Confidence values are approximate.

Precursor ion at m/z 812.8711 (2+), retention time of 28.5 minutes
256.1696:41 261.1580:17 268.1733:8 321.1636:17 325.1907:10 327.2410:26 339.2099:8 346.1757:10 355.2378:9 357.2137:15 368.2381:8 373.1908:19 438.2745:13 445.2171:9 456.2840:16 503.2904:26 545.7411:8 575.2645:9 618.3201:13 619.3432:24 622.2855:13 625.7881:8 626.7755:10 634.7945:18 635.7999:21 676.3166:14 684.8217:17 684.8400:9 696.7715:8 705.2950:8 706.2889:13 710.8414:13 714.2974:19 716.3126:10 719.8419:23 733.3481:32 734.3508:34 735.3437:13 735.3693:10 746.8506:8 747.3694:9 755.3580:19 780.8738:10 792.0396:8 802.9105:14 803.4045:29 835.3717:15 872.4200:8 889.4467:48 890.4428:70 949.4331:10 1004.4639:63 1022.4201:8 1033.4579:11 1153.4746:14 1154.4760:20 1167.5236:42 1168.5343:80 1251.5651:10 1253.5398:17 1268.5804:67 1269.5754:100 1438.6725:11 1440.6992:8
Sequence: VVC(pam)VGM(ox)NYVDHC(pam)K - 0.90
Formula: C68H109N19O21S3 | Error: +4.2 ppm | Backbone bonds with an ion: 6 of 12 | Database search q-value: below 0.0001
Marked peaks: y2 321.1636, b3 373.1908, y10^2 626.7755, b6 676.3166, y11-NH3^2 705.2950, prec-CH4SO^2 780.8738, y6 835.3717, y7 949.4331, y9 1153.4746, y9 13C 1154.4760, b10 1167.5236

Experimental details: Material from Homo sapiens was analysed. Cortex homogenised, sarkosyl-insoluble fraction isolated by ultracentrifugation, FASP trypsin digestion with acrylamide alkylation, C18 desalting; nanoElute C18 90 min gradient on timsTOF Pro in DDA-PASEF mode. The sample: material: cerebral cortex; clinical group: chronic traumatic encephalopathy; extract: sarkosyl-insoluble fraction. The proteins underwent trypsin digestion. Instrument of acquisition: timsTOF Pro.